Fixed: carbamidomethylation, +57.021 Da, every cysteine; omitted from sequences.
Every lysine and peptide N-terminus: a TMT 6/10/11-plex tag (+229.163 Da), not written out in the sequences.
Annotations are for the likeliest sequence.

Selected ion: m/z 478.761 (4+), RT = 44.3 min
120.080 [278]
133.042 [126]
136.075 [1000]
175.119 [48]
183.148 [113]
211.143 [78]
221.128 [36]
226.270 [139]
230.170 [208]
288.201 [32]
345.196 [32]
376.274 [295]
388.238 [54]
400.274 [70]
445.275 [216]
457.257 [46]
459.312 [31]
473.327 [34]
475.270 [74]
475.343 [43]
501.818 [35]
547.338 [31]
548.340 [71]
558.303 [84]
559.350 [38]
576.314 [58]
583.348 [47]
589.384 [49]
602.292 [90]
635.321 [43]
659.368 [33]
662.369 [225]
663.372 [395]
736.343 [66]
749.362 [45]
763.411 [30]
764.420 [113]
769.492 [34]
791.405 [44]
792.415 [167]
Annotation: 376.274 is y1; 120.080 is imm(F); 230.170 is cleaved tag; 133.042 is imm(C(cam)); 558.303 is b4-H2O; 475.270 is b3; 736.343 is b5; 576.314 is b4; 388.238 is b2; 589.384 is y3; 457.257 is b3-H2O; 475.343 is y2
Plausible peptides:
  ASSTCPLTFENVK [high, 99%]
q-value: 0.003 | From protein: Short/branched chain specific acyl-CoA dehydrogenase, mitochondrial (ACADSB, P45954) | Order taken from the database: A1-S2, P6-E10

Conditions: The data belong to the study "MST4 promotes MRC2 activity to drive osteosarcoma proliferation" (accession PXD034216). This sample is of Homo sapiens origin. Sample conditions: strain: SaOS-2; material: osteosarcoma cells; tmt mix: MST4 overexpression and empty vector control, three replicates each. enzyme=trypsin. Mass spectrometer: Orbitrap Fusion. Fragmentation method: HCD.